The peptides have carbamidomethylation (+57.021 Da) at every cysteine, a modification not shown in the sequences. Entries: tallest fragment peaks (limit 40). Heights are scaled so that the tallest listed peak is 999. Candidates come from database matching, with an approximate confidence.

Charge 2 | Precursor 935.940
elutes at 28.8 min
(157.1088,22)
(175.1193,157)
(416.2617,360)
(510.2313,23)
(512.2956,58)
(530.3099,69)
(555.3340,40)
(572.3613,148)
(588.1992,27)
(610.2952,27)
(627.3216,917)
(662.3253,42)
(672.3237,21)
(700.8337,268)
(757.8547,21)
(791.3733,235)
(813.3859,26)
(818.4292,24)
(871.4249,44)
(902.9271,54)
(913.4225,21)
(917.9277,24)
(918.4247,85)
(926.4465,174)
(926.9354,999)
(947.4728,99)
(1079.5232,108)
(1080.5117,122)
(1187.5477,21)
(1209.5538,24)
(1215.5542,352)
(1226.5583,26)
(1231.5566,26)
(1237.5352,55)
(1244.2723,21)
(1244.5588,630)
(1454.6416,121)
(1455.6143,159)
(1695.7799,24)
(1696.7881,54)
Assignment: RQVQN[Deamidated]GPSPDEMDIQR
ID confidence: fairly confident, 90%
Modifications: deamidation on N5 | Formula: C75H123N25O29S | Theoretical neutral mass: 1869.8639 Da | Share of listed intensity explained: 68% | Bonds covered: 7 of 15 | Residues the ladder does not order: R1-Q4, P7-D10, M12-D13, I14-Q15
Fragment annotation: 157.1088 is y1-H2O; 175.1193 is y1; 416.2617 is y3; 512.2956 is b4; 588.1992 is internal PDEMD; 610.2952 is b5-NH3; 627.3216 is b5; 662.3253 is y5; 791.3733 is y6; 926.9354 is precursor-H2O 2+; 947.4728 is b9-H2O; 1080.5117 is b10; 1187.5477 is y10; 1209.5538 is b11; 1226.5583 is y11-H2O; 1244.5588 is y11; 1455.6143 is b13

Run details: The material is from Homo sapiens. Fragmented using HCD.